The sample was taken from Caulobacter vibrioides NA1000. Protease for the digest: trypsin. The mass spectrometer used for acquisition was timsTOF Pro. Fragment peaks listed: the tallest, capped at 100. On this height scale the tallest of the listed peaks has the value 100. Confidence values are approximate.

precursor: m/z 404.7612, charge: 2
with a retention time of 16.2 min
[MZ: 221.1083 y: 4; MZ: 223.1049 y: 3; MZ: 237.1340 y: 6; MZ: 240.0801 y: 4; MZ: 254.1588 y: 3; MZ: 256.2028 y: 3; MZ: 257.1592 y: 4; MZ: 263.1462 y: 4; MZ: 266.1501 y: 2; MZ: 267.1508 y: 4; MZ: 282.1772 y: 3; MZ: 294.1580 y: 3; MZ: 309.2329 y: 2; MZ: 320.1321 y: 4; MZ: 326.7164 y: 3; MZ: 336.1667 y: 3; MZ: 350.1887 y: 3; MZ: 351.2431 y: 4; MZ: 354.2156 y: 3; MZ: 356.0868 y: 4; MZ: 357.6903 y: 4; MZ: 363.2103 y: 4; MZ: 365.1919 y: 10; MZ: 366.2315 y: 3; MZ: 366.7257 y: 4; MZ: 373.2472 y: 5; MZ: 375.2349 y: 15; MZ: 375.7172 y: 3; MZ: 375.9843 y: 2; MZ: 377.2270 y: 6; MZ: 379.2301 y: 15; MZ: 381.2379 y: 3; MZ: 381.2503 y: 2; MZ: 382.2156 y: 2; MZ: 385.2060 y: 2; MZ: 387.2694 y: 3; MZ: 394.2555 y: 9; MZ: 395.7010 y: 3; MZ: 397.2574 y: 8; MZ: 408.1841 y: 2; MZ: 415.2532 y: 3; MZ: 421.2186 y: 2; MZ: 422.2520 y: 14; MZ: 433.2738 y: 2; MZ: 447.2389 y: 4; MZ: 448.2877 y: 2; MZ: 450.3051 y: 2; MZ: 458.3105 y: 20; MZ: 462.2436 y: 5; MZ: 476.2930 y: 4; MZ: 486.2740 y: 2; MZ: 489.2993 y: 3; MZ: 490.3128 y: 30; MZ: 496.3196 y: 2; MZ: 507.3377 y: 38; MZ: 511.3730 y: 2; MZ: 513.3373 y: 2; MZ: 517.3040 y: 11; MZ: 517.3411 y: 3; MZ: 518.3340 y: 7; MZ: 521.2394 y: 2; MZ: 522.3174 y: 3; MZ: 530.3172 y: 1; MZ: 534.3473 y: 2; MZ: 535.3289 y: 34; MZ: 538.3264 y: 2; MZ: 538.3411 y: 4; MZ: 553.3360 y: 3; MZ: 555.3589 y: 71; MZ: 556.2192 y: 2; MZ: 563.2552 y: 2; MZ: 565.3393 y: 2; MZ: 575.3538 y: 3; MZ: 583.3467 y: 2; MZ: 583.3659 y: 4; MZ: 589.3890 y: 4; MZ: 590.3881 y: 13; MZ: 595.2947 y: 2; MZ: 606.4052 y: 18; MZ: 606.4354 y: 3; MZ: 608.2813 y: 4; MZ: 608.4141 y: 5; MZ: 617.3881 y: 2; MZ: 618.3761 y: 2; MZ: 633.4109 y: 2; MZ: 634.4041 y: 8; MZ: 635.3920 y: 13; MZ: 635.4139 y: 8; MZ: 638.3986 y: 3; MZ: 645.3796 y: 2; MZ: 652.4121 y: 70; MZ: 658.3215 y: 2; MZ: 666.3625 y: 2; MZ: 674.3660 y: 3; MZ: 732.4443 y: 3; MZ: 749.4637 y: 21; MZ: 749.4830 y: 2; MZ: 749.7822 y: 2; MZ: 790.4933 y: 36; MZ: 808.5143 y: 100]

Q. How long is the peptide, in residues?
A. Residue count: 7.

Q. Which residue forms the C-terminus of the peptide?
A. Arginine, written R.

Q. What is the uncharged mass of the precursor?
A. 807.508 Da, which is the difference m/z − 1.00728 multiplied by 2.

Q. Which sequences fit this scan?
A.
  RPPAIVR [99%]

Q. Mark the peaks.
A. 237.1340 = b2-NH3+, 254.1588 = b2+, 257.1592 = y2-NH3+, 266.1501 = internal-PPA, 326.7164 = y6++, 379.2301 = internal-PPAI, 381.2503 = internal-PAIV, 387.2694 = y3+, 394.2555 = a4+, 422.2520 = b4+, 458.3105 = y4+, 507.3377 = a5+, 535.3289 = b5+, 538.3411 = y5-NH3+, 555.3589 = y5+, 606.4052 = a6+, 617.3881 = b6-NH3+, 634.4041 = b6+, 635.3920 = y6-NH3+, 652.4121 = y6+, 808.5143 = parent+

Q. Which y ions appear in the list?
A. y3, y4, y5 and y6.

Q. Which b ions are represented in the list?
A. b2, b4, b5 and b6.

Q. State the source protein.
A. Glucans biosynthesis glucosyltransferase H (opgH, B8GX72), residues 626 to 632.

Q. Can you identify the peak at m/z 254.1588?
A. m/z: 254.1588 | Ion: b2+ | Description: the first 2 residues (RP), charge 1+